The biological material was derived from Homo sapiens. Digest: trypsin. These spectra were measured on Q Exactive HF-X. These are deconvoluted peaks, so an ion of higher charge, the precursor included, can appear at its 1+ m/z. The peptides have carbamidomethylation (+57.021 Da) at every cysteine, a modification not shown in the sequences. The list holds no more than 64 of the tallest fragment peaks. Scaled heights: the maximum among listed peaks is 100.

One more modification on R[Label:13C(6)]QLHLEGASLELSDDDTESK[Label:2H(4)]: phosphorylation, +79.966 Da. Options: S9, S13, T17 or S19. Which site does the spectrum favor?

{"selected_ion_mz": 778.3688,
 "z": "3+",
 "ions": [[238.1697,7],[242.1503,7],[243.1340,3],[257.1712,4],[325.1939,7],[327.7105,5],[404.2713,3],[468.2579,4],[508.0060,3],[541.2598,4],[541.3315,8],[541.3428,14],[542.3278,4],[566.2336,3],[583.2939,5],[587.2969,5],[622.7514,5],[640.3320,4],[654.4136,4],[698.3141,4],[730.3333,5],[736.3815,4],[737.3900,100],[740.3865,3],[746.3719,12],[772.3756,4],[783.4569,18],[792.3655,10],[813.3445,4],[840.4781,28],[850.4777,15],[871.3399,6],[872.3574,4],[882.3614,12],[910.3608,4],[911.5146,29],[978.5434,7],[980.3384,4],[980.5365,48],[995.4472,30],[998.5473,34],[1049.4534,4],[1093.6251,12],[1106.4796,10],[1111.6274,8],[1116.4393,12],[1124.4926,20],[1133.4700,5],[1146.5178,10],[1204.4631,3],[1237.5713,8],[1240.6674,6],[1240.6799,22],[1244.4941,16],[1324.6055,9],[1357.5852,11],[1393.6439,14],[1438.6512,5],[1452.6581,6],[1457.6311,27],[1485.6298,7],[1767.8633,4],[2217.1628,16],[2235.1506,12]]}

S13 bears the modification, and the peptide is R[Label:13C(6)]QLHLEGASLELS[Phospho]DDDTESK[Label:2H(4)]. Take b9 at 998.5473, b10 at 1111.6274 and b11 at 1240.6799: this evidence fits S13 and not S9. The ions y4 at 468.2579 and y7 at 813.3445 fit S13 and not T17. With the modification on S13 there is a fit to y2 at 238.1697, y4 at 468.2579 and y7 at 813.3445; with it on S19 there is not.

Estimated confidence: confident, 99%
Assigned peaks: 980.54 b9-H2O | 998.55 b9 | 995.45 y9-H3PO4 | 911.51 b8 | 840.48 b7 | 1240.68 b11 | 1124.49 y10-H3PO4 | 783.46 b6 | 1093.63 b10-H2O | 882.36 y8-H3PO4 | 1324.61 y12-H3PO4 | 1111.63 b10 | 1237.57 y11-H3PO4 | 541.33 b4 | 242.15 QL internal | 238.17 y2 | 1452.66 y14-H3PO4 | 327.71 b5 2+ | 698.31 y6 | 980.34 y8 | 654.41 b5 | 468.26 y4 | 813.34 y7 | 1767.86 b16-H3PO4 | 404.27 b3 | 1204.46 y10-H2O | 243.13 LE internal